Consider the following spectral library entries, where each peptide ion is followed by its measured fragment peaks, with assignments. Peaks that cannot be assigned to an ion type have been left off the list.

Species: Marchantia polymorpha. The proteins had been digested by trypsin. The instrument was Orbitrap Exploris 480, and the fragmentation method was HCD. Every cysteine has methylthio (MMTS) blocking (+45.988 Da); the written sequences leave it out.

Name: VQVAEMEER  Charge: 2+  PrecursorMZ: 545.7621
143.1177 = 2 "int(VA-28)"
158.0922 = 2 "y1-17"
171.1126 = 3 "int(VA)"
173.0919 = 1 "int(AE-28)"
175.1187 = 15 "y1"
200.1392 = 9 "a2"
201.0867 = 4 "int(AE)"
210.1235 = 2 "b2-18"
211.1075 = 20 "b2-17"
228.1340 = 62 "b2"
261.0904 = 3 "int(EM)"
282.1444 = 1 "int(VAE-18)"
287.1346 = 2 "y2-17"
300.1555 = 3 "int(VAE)"
304.1609 = 13 "y2"
327.2021 = 6 "b3"
390.1320 = 1 "int(EME)"
433.2038 = 4 "y3"
487.2223 = 11 "y8-18^2"
564.2434 = 17 "y4"
675.2754 = 3 "y5-18"
693.2864 = 16 "y5"
747.3003 = 1 "y6-17"
764.3233 = 63 "y6"
845.3793 = 2 "y7-18"
846.3659 = 2 "y7-17"
863.3915 = 100 "y7"
974.4236 = 14 "y8-17"
991.4508 = 5 "y8"
Match probability: 0.99

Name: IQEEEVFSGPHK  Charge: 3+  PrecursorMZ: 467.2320
120.0805 = 100 "imm(F)"
129.1019 = 13 "y1-18"
130.0860 = 9 "y1-17"
147.1126 = 15 "y1"
225.1228 = 8 "b2-17"
230.1127 = 8 "int(QE-28)"
231.0978 = 9 "int(EE-28)"
235.1184 = 12 "int(PH)"
241.0815 = 35 "int(EE-18)"
242.1496 = 18 "b2"
258.1079 = 8 "int(QE)"
259.0919 = 24 "int(EE)"
284.1712 = 10 "y2"
292.1405 = 6 "int(GPH)"
336.6761 = 10 "y6^2"
370.1231 = 23 "int(EEE-18)"
371.1908 = 9 "b3"
379.1720 = 10 "int(SGPH)"
381.2234 = 15 "y3"
387.1523 = 6 "int(QEE)"
388.1338 = 12 "int(EEE)"
438.2450 = 24 "y4"
500.2348 = 8 "b4"
507.2675 = 10 "y5-18"
525.2767 = 69 "y5"
629.2770 = 7 "b5"
634.7966 = 11 "y11-18^2"
635.2899 = 6 "y11-17^2"
654.3359 = 11 "y6-18"
672.3447 = 77 "y6"
771.4139 = 22 "y7"
900.4576 = 13 "y8"
1029.4991 = 9 "y9"
Match probability: 0.99

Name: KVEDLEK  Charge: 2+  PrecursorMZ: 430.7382
129.1020 = 100 "y1-18"
130.0860 = 26 "y1-17"
147.1126 = 30 "y1"
200.1755 = 2 "a2"
201.1237 = 2 "int(VE-28)"
210.1606 = 2 "b2-18"
211.1437 = 5 "b2-17"
229.1181 = 5 "int(VE)"
243.1342 = 4 "int(LE)"
245.0766 = 4 "int(ED)"
258.1440 = 9 "y2-18"
276.1558 = 9 "y2"
340.1503 = 5 "int(EDL-18)"
344.1444 = 10 "int(VED)"
357.2130 = 3 "b3"
358.1606 = 6 "int(EDL)"
389.2396 = 11 "y3"
422.2254 = 12 "precursor-17^2"
455.2129 = 7 "b4-17"
457.2273 = 2 "int(VEDL)"
472.2395 = 7 "b4"
504.2639 = 8 "y4"
568.2986 = 3 "b5-17"
615.2963 = 7 "y5-18"
633.3094 = 25 "y5"
697.3370 = 3 "b6-17"
714.3699 = 3 "b6"
732.3762 = 36 "y6"
Match probability: 0.99